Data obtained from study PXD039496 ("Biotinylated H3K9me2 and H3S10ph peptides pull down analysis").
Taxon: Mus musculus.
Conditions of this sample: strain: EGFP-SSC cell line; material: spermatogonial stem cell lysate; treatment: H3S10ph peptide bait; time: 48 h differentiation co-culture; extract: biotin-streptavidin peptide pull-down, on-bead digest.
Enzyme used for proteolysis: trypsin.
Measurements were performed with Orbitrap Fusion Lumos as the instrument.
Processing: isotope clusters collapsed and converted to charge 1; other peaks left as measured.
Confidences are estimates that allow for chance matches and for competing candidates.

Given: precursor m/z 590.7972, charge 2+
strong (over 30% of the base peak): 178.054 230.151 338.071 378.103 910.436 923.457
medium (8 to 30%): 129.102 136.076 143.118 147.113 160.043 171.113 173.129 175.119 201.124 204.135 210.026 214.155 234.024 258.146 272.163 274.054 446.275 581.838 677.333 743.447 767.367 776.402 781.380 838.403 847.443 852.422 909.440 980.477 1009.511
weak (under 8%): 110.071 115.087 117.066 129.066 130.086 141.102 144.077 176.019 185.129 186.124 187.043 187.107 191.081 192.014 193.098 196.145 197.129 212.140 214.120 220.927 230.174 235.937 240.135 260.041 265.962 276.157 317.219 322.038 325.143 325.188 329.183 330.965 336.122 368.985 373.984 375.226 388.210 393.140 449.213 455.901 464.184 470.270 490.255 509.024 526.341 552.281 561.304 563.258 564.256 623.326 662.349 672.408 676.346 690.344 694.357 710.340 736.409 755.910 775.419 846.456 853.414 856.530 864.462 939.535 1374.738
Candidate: SLAAAGYD[Carbamidomethyl]VEK
Assignment confidence: 50%
Lower-ranked matches: none close
Precursor neutral mass: 1179.580 Da
Matched peaks:
147.11 y1 +K
276.16 y2 +E
375.23 y3 +V
710.34 y5 +YD[Carbamidomethyl]
767.37 y6 +G
838.40 y7 +A
909.44 y8 +A
980.48 y9 +A
201.12 b2 +SL
272.16 b3 +A
129.10 y1-H2O
130.09 y1-NH3
258.15 y2-H2O
325.19 b4-H2O
173.13 a2
136.08 immonium Y